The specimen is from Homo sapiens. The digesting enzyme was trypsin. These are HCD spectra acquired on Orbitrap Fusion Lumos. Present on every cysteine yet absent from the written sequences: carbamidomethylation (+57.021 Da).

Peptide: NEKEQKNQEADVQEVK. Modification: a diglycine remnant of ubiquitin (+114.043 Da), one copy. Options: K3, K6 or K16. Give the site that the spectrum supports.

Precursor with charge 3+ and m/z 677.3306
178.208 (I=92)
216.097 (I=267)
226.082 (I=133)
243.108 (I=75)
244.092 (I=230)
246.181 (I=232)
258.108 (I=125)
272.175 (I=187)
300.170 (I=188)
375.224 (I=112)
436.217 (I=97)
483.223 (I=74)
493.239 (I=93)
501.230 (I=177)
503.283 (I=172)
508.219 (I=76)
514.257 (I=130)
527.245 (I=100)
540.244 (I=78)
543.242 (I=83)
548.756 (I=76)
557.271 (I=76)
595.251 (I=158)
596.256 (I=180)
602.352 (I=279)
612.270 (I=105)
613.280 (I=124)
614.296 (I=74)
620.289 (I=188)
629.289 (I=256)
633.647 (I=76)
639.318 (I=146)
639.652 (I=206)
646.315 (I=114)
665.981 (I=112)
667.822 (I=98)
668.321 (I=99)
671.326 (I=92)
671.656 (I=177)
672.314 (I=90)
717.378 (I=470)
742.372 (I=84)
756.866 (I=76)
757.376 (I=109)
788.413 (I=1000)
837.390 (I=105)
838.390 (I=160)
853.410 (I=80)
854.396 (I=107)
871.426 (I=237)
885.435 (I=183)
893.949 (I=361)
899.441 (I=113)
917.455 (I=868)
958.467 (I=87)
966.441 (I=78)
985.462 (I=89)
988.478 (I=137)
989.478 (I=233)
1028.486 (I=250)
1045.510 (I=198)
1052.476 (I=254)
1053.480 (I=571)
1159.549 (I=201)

With the modification at K6, the peptide reads NEKEQK(+114.04)NQEADVQEVK. Placement on K6 fits b4 at 501.230 and b5 at 629.289; placement on K3 does not. Judged by y6 at 717.378, y7 at 788.413 and y8 at 917.455, the fit is to K6 and not to K16.

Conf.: 0.99
Annotated peaks: a2 at 216.10 | b2-H2O at 226.08 | int(NQ) at 243.11 | b2 at 244.09 | y2 at 246.18 | int(EQ) at 258.11 | y3 at 375.22 | b6²⁺ at 436.22 | b4-H2O at 483.22 | b7²⁺ at 493.24 | b4 at 501.23 | y4 at 503.28 | y9-H2O²⁺ at 514.26 | b8-NH3²⁺ at 548.76 | b8²⁺ at 557.27 | y5 at 602.35 | b9-NH3²⁺ at 613.28 | b5 at 629.29 | y15³⁺ at 639.32 | y15³⁺ M+1 at 639.65 | parent-H2O³⁺ at 671.33 | parent-NH3³⁺ at 671.66 | y6 at 717.38 | y12-NH3²⁺ at 756.87 | y7 at 788.41 | b6-H2O at 853.41 | b6-NH3 at 854.40 | b6 at 871.43 | y14-NH3²⁺ at 885.44 | y14²⁺ at 893.95 | y8-H2O at 899.44 | y8 at 917.46 | y15²⁺ at 958.47 | b7 at 985.46 | y9-NH3 at 1028.49 | y9 at 1045.51 | y10 at 1159.55